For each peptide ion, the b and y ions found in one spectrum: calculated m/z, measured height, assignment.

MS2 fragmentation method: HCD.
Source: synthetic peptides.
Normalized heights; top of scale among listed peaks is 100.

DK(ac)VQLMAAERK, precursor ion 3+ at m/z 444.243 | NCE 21
> <p m="152.111" h="1"/> "y(2)(2+)"
> <p m="252.150" h="2"/> "y(4)(2+)"
> <p m="257.137" h="1"/> "b(4)(2+)"
> <p m="286.140" h="23"/> "b(2)"
> <p m="287.669" h="5"/> "y(5)(2+)"
> <p m="303.214" h="2"/> "y(2)"
> <p m="353.189" h="4"/> "y(6)(2+)"
> <p m="379.199" h="2"/> "b(6)(2+)"
> <p m="385.208" h="7"/> "b(3)"
> <p m="409.731" h="5"/> "y(7)(2+)"
> <p m="414.718" h="1"/> "b(7)(2+)"
> <p m="432.257" h="3"/> "y(3)"
> <p m="473.761" h="26"/> "y(8)(2+)"
> <p m="503.294" h="11"/> "y(4)"
> <p m="513.267" h="8"/> "b(4)"
> <p m="523.295" h="100"/> "y(9)(2+)"
> <p m="574.331" h="28"/> "y(5)"
> <p m="608.348" h="4"/> "y(10)(2+)"
> <p m="626.351" h="18"/> "b(5)"
> <p m="705.371" h="8"/> "y(6)"
> <p m="757.391" h="2"/> "b(6)"
> <p m="818.455" h="6"/> "y(7)"
> <p m="828.428" h="1"/> "b(7)"

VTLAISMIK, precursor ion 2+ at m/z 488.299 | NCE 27
> <p m="147.113" h="5"/> "y(1)"
> <p m="201.123" h="38"/> "b(2)"
> <p m="260.197" h="4"/> "y(2)"
> <p m="314.207" h="2"/> "b(3)"
> <p m="385.245" h="4"/> "b(4)"
> <p m="388.241" h="7"/> "y(7)(2+)"
> <p m="391.237" h="3"/> "y(3)"
> <p m="438.765" h="5"/> "y(8)(2+)"
> <p m="478.269" h="13"/> "y(4)"
> <p m="591.353" h="27"/> "y(5)"
> <p m="662.391" h="62"/> "y(6)"
> <p m="775.475" h="100"/> "y(7)"
> <p m="876.522" h="37"/> "y(8)"

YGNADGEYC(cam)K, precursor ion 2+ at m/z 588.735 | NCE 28
> <p m="147.113" h="20"/> "y(1)"
> <p m="221.092" h="58"/> "b(2)"
> <p m="307.143" h="40"/> "y(2)"
> <p m="335.135" h="64"/> "b(3)"
> <p m="406.172" h="23"/> "b(4)"
> <p m="421.671" h="2"/> "y(7)(2+)"
> <p m="470.207" h="40"/> "y(3)"
> <p m="478.693" h="11"/> "y(8)(2+)"
> <p m="507.203" h="3"/> "y(9)(2+)"
> <p m="521.199" h="16"/> "b(5)"
> <p m="599.249" h="9"/> "y(4)"
> <p m="656.271" h="89"/> "y(5)"
> <p m="707.263" h="4"/> "b(7)"
> <p m="771.298" h="100"/> "y(6)"
> <p m="842.335" h="61"/> "y(7)"
> <p m="870.326" h="2"/> "b(8)"
> <p m="956.378" h="50"/> "y(8)"
> <p m="1013.399" h="75"/> "y(9)"
> <p m="1030.357" h="2"/> "b(9)"

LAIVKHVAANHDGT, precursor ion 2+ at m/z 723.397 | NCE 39
> <p m="120.066" h="5"/> "y(1)"
> <p m="185.128" h="100"/> "b(2)"
> <p m="298.213" h="73"/> "b(3)"
> <p m="397.281" h="8"/> "b(4)"
> <p m="429.173" h="31"/> "y(4)"
> <p m="461.212" h="8"/> "y(9)(2+)"
> <p m="543.216" h="13"/> "y(5)"
> <p m="614.253" h="16"/> "y(6)"
> <p m="685.290" h="29"/> "y(7)"
> <p m="761.503" h="10"/> "b(7)"
> <p m="784.358" h="19"/> "y(8)"
> <p m="921.417" h="25"/> "y(9)"
> <p m="1017.620" h="6"/> "b(10)"
> <p m="1049.512" h="10"/> "y(10)"
> <p m="1148.581" h="8"/> "y(11)"

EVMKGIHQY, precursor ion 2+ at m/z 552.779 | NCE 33
> <p m="182.081" h="22"/> "y(1)"
> <p m="229.118" h="68"/> "b(2)"
> <p m="310.140" h="37"/> "y(2)"
> <p m="360.159" h="5"/> "b(3)"
> <p m="373.203" h="12"/> "y(6)(2+)"
> <p m="398.213" h="28"/> "b(7)(2+)"
> <p m="438.723" h="37"/> "y(7)(2+)"
> <p m="447.199" h="79"/> "y(3)"
> <p m="462.242" h="61"/> "b(8)(2+)"
> <p m="488.254" h="19"/> "b(4)"
> <p m="545.275" h="14"/> "b(5)"
> <p m="560.283" h="5"/> "y(4)"
> <p m="617.304" h="79"/> "y(5)"
> <p m="658.359" h="14"/> "b(6)"
> <p m="745.399" h="80"/> "y(6)"
> <p m="795.418" h="76"/> "b(7)"
> <p m="876.440" h="100"/> "y(7)"
> <p m="923.477" h="3"/> "b(8)"
> <p m="975.508" h="6"/> "y(8)"

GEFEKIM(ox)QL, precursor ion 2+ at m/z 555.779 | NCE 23
> <p m="132.102" h="15"/> "y(1)"
> <p m="187.071" h="72"/> "b(2)"
> <p m="260.160" h="38"/> "y(2)"
> <p m="334.140" h="19"/> "b(3)"
> <p m="407.196" h="22"/> "y(3)"
> <p m="426.202" h="6"/> "b(7)(2+)"
> <p m="462.747" h="94"/> "y(7)(2+)"
> <p m="463.182" h="16"/> "b(4)"
> <p m="490.231" h="33"/> "b(8)(2+)"
> <p m="520.280" h="9"/> "y(4)"
> <p m="591.277" h="5"/> "b(5)"
> <p m="648.375" h="34"/> "y(5)"
> <p m="704.361" h="25"/> "b(6)"
> <p m="777.417" h="53"/> "y(6)"
> <p m="851.397" h="60"/> "b(7)"
> <p m="924.486" h="100"/> "y(7)"
> <p m="979.455" h="29"/> "b(8)"

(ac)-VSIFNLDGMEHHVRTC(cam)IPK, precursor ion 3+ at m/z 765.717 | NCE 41
> <p m="147.113" h="40"/> "y(1)"
> <p m="229.118" h="44"/> "b(2)"
> <p m="244.166" h="100"/> "y(2)"
> <p m="342.202" h="16"/> "b(3)"
> <p m="357.250" h="3"/> "y(3)"
> <p m="489.271" h="7"/> "b(4)"
> <p m="574.311" h="8"/> "y(9)(2+)"
> <p m="618.328" h="4"/> "y(5)"
> <p m="711.827" h="7"/> "b(12)(2+)"
> <p m="732.864" h="12"/> "y(12)(2+)"
> <p m="774.429" h="13"/> "y(6)"
> <p m="790.377" h="5"/> "y(13)(2+)"
> <p m="873.497" h="21"/> "y(7)"
> <p m="1010.556" h="27"/> "y(8)"
> <p m="1147.615" h="16"/> "y(9)"
> <p m="1276.658" h="9"/> "y(10)"
> <p m="1464.720" h="7"/> "y(12)"

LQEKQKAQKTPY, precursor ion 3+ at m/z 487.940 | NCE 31
> <p m="182.081" h="5"/> "y(1)"
> <p m="242.150" h="31"/> "b(2)"
> <p m="279.134" h="100"/> "y(2)"
> <p m="354.190" h="2"/> "y(6)(2+)"
> <p m="371.193" h="6"/> "b(3)"
> <p m="378.224" h="4"/> "b(6)(2+)"
> <p m="380.182" h="11"/> "y(3)"
> <p m="413.743" h="6"/> "b(7)(2+)"
> <p m="418.237" h="4"/> "y(7)(2+)"
> <p m="482.267" h="21"/> "y(8)(2+)"
> <p m="508.277" h="5"/> "y(4)"
> <p m="541.819" h="10"/> "b(9)(2+)"
> <p m="546.314" h="12"/> "y(9)(2+)"
> <p m="592.343" h="26"/> "b(10)(2+)"
> <p m="610.835" h="60"/> "y(10)(2+)"
> <p m="627.346" h="4"/> "b(5)"
> <p m="636.335" h="5"/> "y(5)"
> <p m="640.870" h="2"/> "b(11)(2+)"
> <p m="674.865" h="25"/> "y(11)(2+)"
> <p m="707.372" h="6"/> "y(6)"
> <p m="755.441" h="2"/> "b(6)"
> <p m="835.467" h="4"/> "y(7)"
> <p m="954.537" h="2"/> "b(8)"
> <p m="963.526" h="2"/> "y(8)"

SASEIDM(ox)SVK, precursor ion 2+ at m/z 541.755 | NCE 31
> <p m="147.113" h="30"/> "y(1)"
> <p m="159.076" h="70"/> "b(2)"
> <p m="246.108" h="16"/> "b(3)"
> <p m="333.213" h="9"/> "y(3)"
> <p m="354.683" h="6"/> "y(6)(2+)"
> <p m="375.151" h="8"/> "b(4)"
> <p m="462.721" h="11"/> "y(8)(2+)"
> <p m="480.249" h="21"/> "y(4)"
> <p m="498.239" h="3"/> "y(9)(2+)"
> <p m="595.276" h="53"/> "y(5)"
> <p m="708.360" h="80"/> "y(6)"
> <p m="837.402" h="36"/> "y(7)"
> <p m="924.434" h="100"/> "y(8)"

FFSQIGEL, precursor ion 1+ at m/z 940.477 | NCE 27
> <p m="295.144" h="100"/> "b(2)"
> <p m="318.166" h="7"/> "y(3)"
> <p m="382.176" h="22"/> "b(3)"
> <p m="431.250" h="31"/> "y(4)"
> <p m="510.235" h="98"/> "b(4)"
> <p m="559.309" h="10"/> "y(5)"
> <p m="623.319" h="68"/> "b(5)"
> <p m="646.341" h="16"/> "y(6)"
> <p m="680.340" h="14"/> "b(6)"
> <p m="809.383" h="21"/> "b(7)"

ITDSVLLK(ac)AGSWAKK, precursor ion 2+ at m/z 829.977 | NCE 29
> <p m="147.113" h="15"/> "y(1)"
> <p m="215.139" h="14"/> "b(2)"
> <p m="275.208" h="14"/> "y(2)"
> <p m="330.166" h="7"/> "b(3)"
> <p m="346.245" h="11"/> "y(3)"
> <p m="417.198" h="18"/> "b(4)"
> <p m="516.266" h="27"/> "b(5)"
> <p m="532.324" h="7"/> "y(4)"
> <p m="572.348" h="7"/> "y(10)(2+)"
> <p m="619.356" h="6"/> "y(5)"
> <p m="629.350" h="24"/> "b(6)"
> <p m="665.398" h="14"/> "y(12)(2+)"
> <p m="676.378" h="42"/> "y(6)"
> <p m="722.912" h="19"/> "y(13)(2+)"
> <p m="742.435" h="5"/> "b(7)"
> <p m="747.415" h="83"/> "y(7)"
> <p m="773.435" h="36"/> "y(14)(2+)"
> <p m="917.520" h="80"/> "y(8)"
> <p m="1030.604" h="86"/> "y(9)"
> <p m="1143.688" h="100"/> "y(10)"
> <p m="1242.757" h="16"/> "y(11)"
> <p m="1329.789" h="6"/> "y(12)"
> <p m="1444.816" h="23"/> "y(13)"

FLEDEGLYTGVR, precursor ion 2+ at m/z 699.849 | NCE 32
> <p m="175.119" h="23"/> "y(1)"
> <p m="261.160" h="55"/> "b(2)"
> <p m="274.187" h="2"/> "y(2)"
> <p m="331.209" h="12"/> "y(3)"
> <p m="390.202" h="5"/> "b(3)"
> <p m="432.257" h="23"/> "y(4)"
> <p m="505.229" h="5"/> "b(4)"
> <p m="595.320" h="47"/> "y(5)"
> <p m="708.404" h="14"/> "y(6)"
> <p m="765.425" h="67"/> "y(7)"
> <p m="894.468" h="46"/> "y(8)"
> <p m="1009.495" h="65"/> "y(9)"
> <p m="1138.537" h="100"/> "y(10)"
> <p m="1251.622" h="9"/> "y(11)"

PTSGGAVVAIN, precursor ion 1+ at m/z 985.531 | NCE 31
> <p m="199.108" h="9"/> "b(2)"
> <p m="246.145" h="7"/> "y(2)"
> <p m="286.140" h="7"/> "b(3)"
> <p m="343.161" h="8"/> "b(4)"
> <p m="400.183" h="8"/> "b(5)"
> <p m="471.220" h="69"/> "b(6)"
> <p m="570.288" h="100"/> "b(7)"
> <p m="669.357" h="51"/> "b(8)"
> <p m="740.394" h="50"/> "b(9)"
> <p m="853.478" h="11"/> "b(10)"

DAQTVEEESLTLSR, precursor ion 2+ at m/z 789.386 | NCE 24
> <p m="175.119" h="2"/> "y(1)"
> <p m="187.071" h="7"/> "b(2)"
> <p m="262.151" h="11"/> "y(2)"
> <p m="315.130" h="14"/> "b(3)"
> <p m="375.235" h="9"/> "y(3)"
> <p m="416.178" h="18"/> "b(4)"
> <p m="476.283" h="16"/> "y(4)"
> <p m="515.246" h="11"/> "b(5)"
> <p m="589.367" h="6"/> "y(5)"
> <p m="644.289" h="5"/> "b(6)"
> <p m="676.399" h="14"/> "y(6)"
> <p m="696.354" h="10"/> "y(12)(2+)"
> <p m="773.331" h="3"/> "b(7)"
> <p m="805.441" h="15"/> "y(7)"
> <p m="902.374" h="4"/> "b(8)"
> <p m="934.484" h="25"/> "y(8)"
> <p m="989.406" h="2"/> "b(9)"
> <p m="1063.527" h="100"/> "y(9)"
> <p m="1162.595" h="29"/> "y(10)"
> <p m="1203.538" h="1"/> "b(11)"
> <p m="1263.643" h="32"/> "y(11)"